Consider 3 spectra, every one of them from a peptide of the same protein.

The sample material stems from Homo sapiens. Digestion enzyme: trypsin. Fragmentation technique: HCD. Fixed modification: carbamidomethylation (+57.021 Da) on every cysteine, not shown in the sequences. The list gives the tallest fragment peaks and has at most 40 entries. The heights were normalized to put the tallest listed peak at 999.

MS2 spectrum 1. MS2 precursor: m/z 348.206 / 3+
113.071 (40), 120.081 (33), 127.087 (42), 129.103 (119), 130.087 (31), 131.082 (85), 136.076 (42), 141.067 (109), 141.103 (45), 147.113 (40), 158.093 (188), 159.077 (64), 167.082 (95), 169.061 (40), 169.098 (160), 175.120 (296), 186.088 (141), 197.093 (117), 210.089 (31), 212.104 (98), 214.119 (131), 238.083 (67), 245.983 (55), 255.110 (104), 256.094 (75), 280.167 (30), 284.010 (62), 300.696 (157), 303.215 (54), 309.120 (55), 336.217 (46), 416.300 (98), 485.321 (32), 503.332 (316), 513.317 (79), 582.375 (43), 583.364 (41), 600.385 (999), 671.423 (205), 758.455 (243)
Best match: VNASAPSLKR, 99%
Peak annotations:
int(AS-CO): 131.082
int(AS-H2O): 141.067
int(AP-CO): 141.103
y1-NH3: 158.093
int(AS): 159.077
int(AP): 169.098
y1: 175.120
int(NA): 186.088
b2-NH3: 197.093
b2: 214.119
y5++: 300.696
y2: 303.215
y6++: 336.217
y3: 416.300
y4-H2O: 485.321
y4: 503.332
y5-H2O: 582.375
y5-NH3: 583.364
y5: 600.385
y6: 671.423
y7: 758.455

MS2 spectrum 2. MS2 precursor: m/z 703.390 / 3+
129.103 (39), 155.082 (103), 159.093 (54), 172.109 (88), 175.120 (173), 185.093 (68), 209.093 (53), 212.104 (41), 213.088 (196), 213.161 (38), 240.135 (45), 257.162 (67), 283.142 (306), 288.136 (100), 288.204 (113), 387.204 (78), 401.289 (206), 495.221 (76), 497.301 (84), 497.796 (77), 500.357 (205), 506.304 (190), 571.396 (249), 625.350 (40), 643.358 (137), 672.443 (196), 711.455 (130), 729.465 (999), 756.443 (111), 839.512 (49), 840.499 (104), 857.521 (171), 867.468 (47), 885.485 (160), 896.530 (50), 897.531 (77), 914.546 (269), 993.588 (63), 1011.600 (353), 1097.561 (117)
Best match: KQTWVLEPDPGQGTAVLLR, 99%
Peak annotations:
int(PG): 155.082
imm(W): 159.093
y1: 175.120
int(PD-CO): 185.093
int(PD): 213.088
int(VL): 213.161
b2-NH3: 240.135
b2: 257.162
int(PGQ): 283.142
int(TW): 288.136
y2: 288.204
int(TWV): 387.204
y3: 401.289
int(PDPGQ): 495.221
y10-H2O++: 497.301
y4: 500.357
y10++: 506.304
y5: 571.396
b5-H2O: 625.350
b5: 643.358
y6: 672.443
y7-H2O: 711.455
y7: 729.465
b6: 756.443
y8-H2O: 839.512
y8-NH3: 840.499
y8: 857.521
b7-H2O: 867.468
b7: 885.485
y9-H2O: 896.530
y9: 914.546
y10-H2O: 993.588
y10: 1011.600
b9: 1097.561

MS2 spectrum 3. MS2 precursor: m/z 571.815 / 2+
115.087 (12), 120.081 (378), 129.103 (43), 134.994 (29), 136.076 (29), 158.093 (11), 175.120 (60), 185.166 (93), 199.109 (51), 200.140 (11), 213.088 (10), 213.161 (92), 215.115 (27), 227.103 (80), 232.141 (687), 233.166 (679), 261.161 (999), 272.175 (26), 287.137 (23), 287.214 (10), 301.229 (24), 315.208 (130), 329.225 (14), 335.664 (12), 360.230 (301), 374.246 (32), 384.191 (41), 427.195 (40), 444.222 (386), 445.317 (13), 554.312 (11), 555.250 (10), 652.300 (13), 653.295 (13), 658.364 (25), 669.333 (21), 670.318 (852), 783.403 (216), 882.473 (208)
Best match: FLVLPQ[Deamidated]PDGR, 99%
Peak annotations:
imm(F): 120.081
y1-NH3: 158.093
y1: 175.120
int(LV-CO): 185.166
int(PQ[Deamidated]-CO): 199.109
int(PD): 213.088
int(LV): 213.161
y2-NH3: 215.115
int(PQ[Deamidated]): 227.103
y2: 232.141
a2: 233.166
b2: 261.161
y5++: 287.137
y6++: 335.664
b3: 360.230
y4-NH3: 427.195
y4: 444.222
y5-H2O: 555.250
y6-NH3: 653.295
y6: 670.318
y7: 783.403
y8: 882.473

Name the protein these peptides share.
Fascin-2 (FSCN2, O14926).

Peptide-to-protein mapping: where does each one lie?
VNASAPSLKR (33-42), KQTWVLEPDPGQGTAVLLR (43-61), FLVLPQPDGR (90-99).

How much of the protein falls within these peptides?
Covered: 39 of 492 residues = 8%.